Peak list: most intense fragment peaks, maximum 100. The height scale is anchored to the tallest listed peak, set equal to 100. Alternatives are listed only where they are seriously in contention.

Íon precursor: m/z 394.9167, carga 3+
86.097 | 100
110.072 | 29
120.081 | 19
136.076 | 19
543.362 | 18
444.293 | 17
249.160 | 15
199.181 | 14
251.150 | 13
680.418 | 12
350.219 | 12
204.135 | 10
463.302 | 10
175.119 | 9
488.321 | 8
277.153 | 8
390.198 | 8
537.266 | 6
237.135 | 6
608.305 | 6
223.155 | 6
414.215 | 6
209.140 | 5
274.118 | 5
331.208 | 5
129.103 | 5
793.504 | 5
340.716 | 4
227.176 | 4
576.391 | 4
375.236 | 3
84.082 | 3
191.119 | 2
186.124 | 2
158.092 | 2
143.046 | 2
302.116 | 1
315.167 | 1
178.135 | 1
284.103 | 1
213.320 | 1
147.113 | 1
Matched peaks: [(175.119, "y1 +R"), (331.208, "y3 +GV"), (444.293, "y4 +I"), (543.362, "y5 +V"), (680.418, "y6 +H"), (340.716, "y6(2+)"), (793.504, "y7 +L"), (227.176, "b2 +IL"), (158.092, "y1-NH3"), (199.181, "a2"), (209.140, "int. HV-CO"), (237.135, "int. HV"), (249.160, "int. LY-CO"), (277.153, "int. LY"), (414.215, "int. YLH"), (86.097, "L/I immonium"), (110.072, "H immonium"), (136.076, "Y immonium")]
Ranked matches:
#1 ILYLHVIGVR | confident, 99%
Mods: none
Monoisotopic mass: 1181.7285 Da
Error: -0.2 ppm
Intensity explained: 68%
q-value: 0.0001
Observed mass: 1181.728 Da
Likely interfering peptide: HLVLLAFGEGK, charge 3, m/z 395.23; its peaks: y1 147.113, y2 204.135, b2 251.150, b3 350.219, y4 390.198, b4 463.302, y5 537.266, b5 576.391, y6 608.305

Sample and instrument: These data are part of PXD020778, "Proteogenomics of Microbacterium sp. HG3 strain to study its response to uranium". The sample was prepared from Microbacterium sp. Recorded for this sample: strain: HG3. Proteins were cut into peptides with trypsin. Measurements were performed with Q Exactive HF as the instrument.